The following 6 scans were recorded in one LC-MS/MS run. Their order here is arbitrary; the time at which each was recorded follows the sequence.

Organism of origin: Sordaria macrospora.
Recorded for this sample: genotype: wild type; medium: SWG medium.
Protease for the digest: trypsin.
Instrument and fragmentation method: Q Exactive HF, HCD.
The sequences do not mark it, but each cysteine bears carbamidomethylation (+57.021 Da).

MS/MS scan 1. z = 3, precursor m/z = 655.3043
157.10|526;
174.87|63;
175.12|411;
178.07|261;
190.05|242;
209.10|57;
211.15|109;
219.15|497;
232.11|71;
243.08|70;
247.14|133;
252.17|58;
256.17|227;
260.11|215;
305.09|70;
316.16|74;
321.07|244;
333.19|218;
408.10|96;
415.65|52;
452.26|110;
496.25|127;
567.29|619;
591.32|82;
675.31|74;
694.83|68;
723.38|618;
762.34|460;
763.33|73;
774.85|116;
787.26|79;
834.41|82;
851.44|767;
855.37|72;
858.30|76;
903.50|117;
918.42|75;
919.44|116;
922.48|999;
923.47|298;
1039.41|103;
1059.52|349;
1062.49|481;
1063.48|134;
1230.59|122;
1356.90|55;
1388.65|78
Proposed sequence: GVVCCSAGNHAQGVAYSAR
Reliability: almost certain
Ion assignments:
922.48: y9
851.44: y8
567.29: y5
723.38: y7
157.10: b2
175.12: y1
1059.52: y10
321.07: CC internal
256.17: b3
333.19: y3
260.11: VC internal
496.25: y4
1230.59: y12
774.85: y15^2+
408.10: CCS internal
834.41: y8-NH3
1388.65: y14
316.16: y3-NH3
232.11: VC-CO internal
694.83: y14^2+
209.10: HA internal
Eluted at 17.9 min

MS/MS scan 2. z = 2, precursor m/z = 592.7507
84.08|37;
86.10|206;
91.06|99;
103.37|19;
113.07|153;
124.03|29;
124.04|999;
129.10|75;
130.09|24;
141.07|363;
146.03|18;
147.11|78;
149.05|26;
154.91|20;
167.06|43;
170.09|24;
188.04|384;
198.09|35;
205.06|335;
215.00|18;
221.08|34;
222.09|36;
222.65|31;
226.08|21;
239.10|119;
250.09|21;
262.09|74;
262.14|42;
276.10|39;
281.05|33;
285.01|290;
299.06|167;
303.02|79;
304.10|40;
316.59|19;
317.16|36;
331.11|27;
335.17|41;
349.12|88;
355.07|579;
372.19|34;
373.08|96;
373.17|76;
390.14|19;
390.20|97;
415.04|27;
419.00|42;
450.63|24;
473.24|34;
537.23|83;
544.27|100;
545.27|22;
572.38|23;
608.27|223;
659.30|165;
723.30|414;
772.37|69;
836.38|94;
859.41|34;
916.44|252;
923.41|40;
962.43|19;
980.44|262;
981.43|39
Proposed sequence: GM[Oxidation]GSIDAM[Oxidation]QDK
Reliability: almost certain
Ion assignments:
723.30: y6
141.07: b2-CH4SO
205.06: b2
980.44: y9
916.44: y9-CH4SO
608.27: y5
86.10: imm L/I
659.30: y6-CH4SO
544.27: y5-CH4SO
390.20: y3
836.38: y7
349.12: b4
537.23: y4
147.11: y1
373.17: y3-NH3
129.10: y1-H2O
262.09: b3
262.14: y2
923.41: y8
84.08: imm K-NH3
198.09: b3-CH4SO
372.19: y3-H2O
331.11: b4-H2O
130.09: y1-NH3
962.43: y9-H2O
Eluted at 14.4 min

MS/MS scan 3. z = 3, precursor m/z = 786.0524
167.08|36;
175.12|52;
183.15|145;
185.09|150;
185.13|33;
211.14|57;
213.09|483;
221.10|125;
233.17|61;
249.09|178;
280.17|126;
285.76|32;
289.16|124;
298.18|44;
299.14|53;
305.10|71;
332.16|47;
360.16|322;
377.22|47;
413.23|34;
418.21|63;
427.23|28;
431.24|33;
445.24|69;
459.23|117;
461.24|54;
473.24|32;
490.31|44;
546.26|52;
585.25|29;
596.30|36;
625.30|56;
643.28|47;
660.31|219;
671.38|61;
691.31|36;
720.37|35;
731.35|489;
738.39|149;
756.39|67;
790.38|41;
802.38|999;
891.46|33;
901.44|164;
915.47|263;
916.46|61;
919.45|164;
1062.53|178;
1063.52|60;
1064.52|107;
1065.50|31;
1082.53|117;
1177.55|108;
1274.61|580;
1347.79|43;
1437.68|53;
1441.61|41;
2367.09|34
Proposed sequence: M[Oxidation]TPLPSIYYPDFIAANQENR
Reliability: almost certain
Ion assignments:
802.38: y7
1274.61: y11
731.35: y6
213.09: PD internal
360.16: PDF internal
915.47: y8
660.31: y5
249.09: b2
1062.53: y9
901.44: b8-H2O
919.45: b8
185.09: b2-CH4SO
738.39: b7-H2O
183.15: PL-CO internal
280.17: LPS-H2O internal
221.10: a2
289.16: y2
459.23: b4
1082.53: b9
1177.55: y10
1064.52: b9-H2O
756.39: b7
418.21: y3
671.38: PLPSIY internal
211.14: PL internal
625.30: b6-H2O
461.24: PSIY internal
1437.68: y12
546.26: y4
175.12: y1
643.28: y5-NH3
298.18: LPS internal
431.24: a4
891.46: a8
185.13: IA internal
473.24: PDFI internal
Eluted at 70.0 min

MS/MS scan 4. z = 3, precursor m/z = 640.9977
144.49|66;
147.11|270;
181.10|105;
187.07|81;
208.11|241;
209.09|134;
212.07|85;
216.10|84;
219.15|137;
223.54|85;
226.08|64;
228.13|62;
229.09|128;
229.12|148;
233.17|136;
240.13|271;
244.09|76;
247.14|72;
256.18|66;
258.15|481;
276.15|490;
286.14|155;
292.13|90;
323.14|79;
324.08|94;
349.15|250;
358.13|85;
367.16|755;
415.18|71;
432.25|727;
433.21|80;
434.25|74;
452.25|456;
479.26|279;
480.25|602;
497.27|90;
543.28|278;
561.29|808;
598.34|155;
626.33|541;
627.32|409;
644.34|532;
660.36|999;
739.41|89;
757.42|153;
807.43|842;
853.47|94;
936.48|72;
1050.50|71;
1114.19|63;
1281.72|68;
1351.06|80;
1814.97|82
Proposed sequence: QPTGLFINNEFVEGVEK
Reliability: almost certain
Ion assignments:
660.36: y6
807.43: y7
561.29: y5
367.16: b4-NH3
432.25: y4
480.25: b5-NH3
626.33: b6-H2O
644.34: b6
276.15: y2
258.15: y2-H2O
627.32: b6-NH3
479.26: b5-H2O
543.28: y5-H2O
147.11: y1
208.11: b2-H2O
286.14: VEG internal
757.42: b7
229.12: VE internal
219.15: FV-CO internal
209.09: b2-NH3
229.09: NN internal
853.47: b8-H2O
497.27: b5
739.41: b7-H2O
358.13: NNE internal
216.10: NE-CO internal
187.07: EG internal
433.21: FVEG internal
244.09: NE internal
247.14: FV internal
936.48: y8
1050.50: y9
415.18: EGVE internal
226.08: NE-H2O internal
228.13: IN internal
Eluted at 60.3 min

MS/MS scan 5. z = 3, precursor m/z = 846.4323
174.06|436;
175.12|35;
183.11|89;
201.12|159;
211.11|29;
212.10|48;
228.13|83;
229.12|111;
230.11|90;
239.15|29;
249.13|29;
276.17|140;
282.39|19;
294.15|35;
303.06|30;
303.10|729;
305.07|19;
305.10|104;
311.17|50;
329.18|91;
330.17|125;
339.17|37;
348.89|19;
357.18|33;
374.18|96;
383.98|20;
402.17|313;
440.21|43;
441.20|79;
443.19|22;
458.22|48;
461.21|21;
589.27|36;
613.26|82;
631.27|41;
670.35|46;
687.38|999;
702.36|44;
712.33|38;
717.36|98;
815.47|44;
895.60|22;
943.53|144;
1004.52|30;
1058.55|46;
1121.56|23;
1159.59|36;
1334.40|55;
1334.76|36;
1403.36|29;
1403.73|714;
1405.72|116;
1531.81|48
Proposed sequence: [Acetyl]-MEVQTVEFKPFTDQKPGTSGLR
Reliability: almost certain
Ion assignments:
687.38: y7
303.10: b2
1403.73: y13
174.06: b1
402.17: b3
201.12: TV internal
943.53: y9
276.17: FK internal
330.17: TVE internal
229.12: EV internal
717.36: PFTDQK internal
374.18: a3
329.18: VQT internal
230.11: QT internal
183.11: TV-H2O internal
228.13: VQ internal
613.26: b5-H2O
311.17: VQT-H2O internal
458.22: EVQT internal
1531.81: y14
212.10: QT-H2O internal
1058.55: y10
670.35: y7-NH3
815.47: y8
702.36: y13^2+
631.27: b5
712.33: b6-H2O
339.17: EVQ-H2O internal
1159.59: y11
175.12: y1
357.18: EVQ internal
1004.52: y18^2+
211.11: EV-H2O internal
461.21: PFTD internal
Eluted at 55.8 min

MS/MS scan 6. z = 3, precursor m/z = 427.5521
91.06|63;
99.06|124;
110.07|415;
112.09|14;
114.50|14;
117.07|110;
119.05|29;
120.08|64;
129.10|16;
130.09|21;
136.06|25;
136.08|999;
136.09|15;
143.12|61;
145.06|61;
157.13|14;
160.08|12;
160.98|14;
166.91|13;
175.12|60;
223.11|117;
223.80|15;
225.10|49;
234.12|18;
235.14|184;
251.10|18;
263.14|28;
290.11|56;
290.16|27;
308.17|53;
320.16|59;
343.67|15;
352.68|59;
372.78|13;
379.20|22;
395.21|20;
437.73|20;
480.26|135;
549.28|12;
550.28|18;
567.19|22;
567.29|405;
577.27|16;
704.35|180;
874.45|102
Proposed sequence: GSYVGIHSTGFR
Reliability: almost certain
Ion assignments:
136.08: imm Y
110.07: imm H
567.29: y5
235.14: YV-CO internal
704.35: y6
480.26: y4
223.11: SY-CO internal
117.07: a2
874.45: y8
120.08: imm F
145.06: b2
175.12: y1
352.68: y6^2+
320.16: YVG internal
290.11: b3-H2O
308.17: GIH internal
225.10: HS internal
263.14: YV internal
379.20: y3
437.73: y8^2+
251.10: SY internal
343.67: y6-H2O^2+
112.09: imm R-NH3
549.28: y5-H2O
Eluted at 21.3 min